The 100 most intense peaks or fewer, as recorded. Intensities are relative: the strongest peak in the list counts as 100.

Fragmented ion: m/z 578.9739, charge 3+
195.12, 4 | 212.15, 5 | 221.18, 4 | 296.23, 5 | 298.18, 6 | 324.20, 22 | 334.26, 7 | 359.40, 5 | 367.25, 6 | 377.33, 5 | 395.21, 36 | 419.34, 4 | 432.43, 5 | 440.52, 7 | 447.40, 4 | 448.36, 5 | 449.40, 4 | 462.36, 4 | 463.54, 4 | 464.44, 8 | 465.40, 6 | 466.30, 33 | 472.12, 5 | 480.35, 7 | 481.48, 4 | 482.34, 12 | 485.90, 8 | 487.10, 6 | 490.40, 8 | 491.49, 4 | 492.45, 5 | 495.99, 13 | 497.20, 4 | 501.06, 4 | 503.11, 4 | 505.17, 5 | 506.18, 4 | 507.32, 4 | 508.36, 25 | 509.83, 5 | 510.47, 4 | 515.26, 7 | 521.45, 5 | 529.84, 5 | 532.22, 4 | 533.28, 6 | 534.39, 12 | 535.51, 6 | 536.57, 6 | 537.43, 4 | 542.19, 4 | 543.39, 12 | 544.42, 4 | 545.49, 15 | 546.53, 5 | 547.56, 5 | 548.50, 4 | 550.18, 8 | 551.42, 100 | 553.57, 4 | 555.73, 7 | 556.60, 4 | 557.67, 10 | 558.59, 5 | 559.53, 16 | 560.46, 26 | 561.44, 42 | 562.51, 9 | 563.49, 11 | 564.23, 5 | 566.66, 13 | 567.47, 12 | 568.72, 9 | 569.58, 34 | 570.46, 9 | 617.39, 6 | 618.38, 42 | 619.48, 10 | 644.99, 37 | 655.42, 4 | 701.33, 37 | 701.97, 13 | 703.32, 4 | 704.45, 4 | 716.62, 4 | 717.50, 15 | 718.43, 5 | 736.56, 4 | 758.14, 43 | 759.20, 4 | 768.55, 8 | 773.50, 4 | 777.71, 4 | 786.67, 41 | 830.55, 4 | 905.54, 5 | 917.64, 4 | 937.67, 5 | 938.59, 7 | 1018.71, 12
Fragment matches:
432.43,y4
561.44,y5
618.38,y6
717.50,y7
830.55,y8
917.64,y9
563.49,y11^2
644.99,y12^2
701.33,y13^2
758.14,y14^2
786.67,y15^2
221.18,b2
334.26,b3
447.40,b4
905.54,b8
1018.71,b9
559.53,b10^2
543.39,y5-18
485.90,y10-18^2
562.51,y5+i
619.48,y6+i
718.43,y7+i
Peptide: YGLIYHASLVGQ(+0.98)TSPK (0.90)
Mass error: +0.6 ppm; Source protein: Nucleolar protein 58 (NOP58, Q9Y2X3); Residues: 338-353; Measured neutral mass: 1733.900 Da; Residues whose order the peaks leave open: H6-A7, T13-K16

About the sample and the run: The sample material stems from Homo sapiens. Recorded for this sample: strain: HEK293T; material: cells; treatment: bait: MALAT1-targeting guide RNA; method: CARPID proximity labelling, LC-MS/MS. Proteins were proteolysed with trypsin. MS2 resolution: low (0.5 m/z tolerance).